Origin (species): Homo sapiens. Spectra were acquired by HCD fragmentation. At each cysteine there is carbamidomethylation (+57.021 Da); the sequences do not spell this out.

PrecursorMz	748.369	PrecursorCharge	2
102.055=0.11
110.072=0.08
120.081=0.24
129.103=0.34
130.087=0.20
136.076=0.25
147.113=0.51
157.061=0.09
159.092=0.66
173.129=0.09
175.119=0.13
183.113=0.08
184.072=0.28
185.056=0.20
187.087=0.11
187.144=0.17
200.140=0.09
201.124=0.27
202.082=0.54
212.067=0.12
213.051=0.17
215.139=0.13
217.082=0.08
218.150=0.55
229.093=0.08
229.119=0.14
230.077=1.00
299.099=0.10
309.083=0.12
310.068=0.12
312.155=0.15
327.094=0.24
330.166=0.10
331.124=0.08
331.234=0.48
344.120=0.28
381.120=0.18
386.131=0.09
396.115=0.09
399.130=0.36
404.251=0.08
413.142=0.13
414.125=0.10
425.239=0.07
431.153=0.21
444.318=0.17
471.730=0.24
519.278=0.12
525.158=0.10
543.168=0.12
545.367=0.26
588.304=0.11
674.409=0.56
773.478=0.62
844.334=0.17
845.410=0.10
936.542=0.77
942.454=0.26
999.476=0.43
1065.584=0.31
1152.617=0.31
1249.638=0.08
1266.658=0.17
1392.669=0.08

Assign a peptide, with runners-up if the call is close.
NDNSEYVETIIAK [0.99]

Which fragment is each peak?
imm E (102.06); y(1)-H2O (129.10); y(1)-NH3 (130.09); imm Y (136.08); y(1) (147.11); internal TI-CO (187.14); y(2)-H2O (200.14); y(2)-NH3 (201.12); a(2) (202.08); b(2)-H2O (212.07); b(2)-NH3 (213.05); internal TI (215.14); internal SE (217.08); y(2) (218.15); internal VE (229.12); b(2) (230.08); internal VET-H2O (312.16); b(3)-NH3 (327.09); internal VET (330.17); internal NSE (331.12); y(3) (331.23); b(3) (344.12); b(4)-H2O (413.14); b(4)-NH3 (414.13); b(4) (431.15); y(4) (444.32); b(5)-NH3 (543.17); y(5) (545.37); y(6) (674.41); y(7) (773.48); y(8) (936.54); y(9) (1065.58); y(10) (1152.62); y(11)-NH3 (1249.64); y(11) (1266.66)

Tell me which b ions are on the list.
b2, b3 and b4.

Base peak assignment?
m/z 230.077, ion b(2), the first 2 residues (ND), charge 1+.

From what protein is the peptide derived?
26S proteasome non-ATPase regulatory subunit 1 (PSMD1, Q99460), residues 91 to 103.

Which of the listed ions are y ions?
y1, y2, y3, y4, y5, y6, y7, y8, y9, y10 and y11.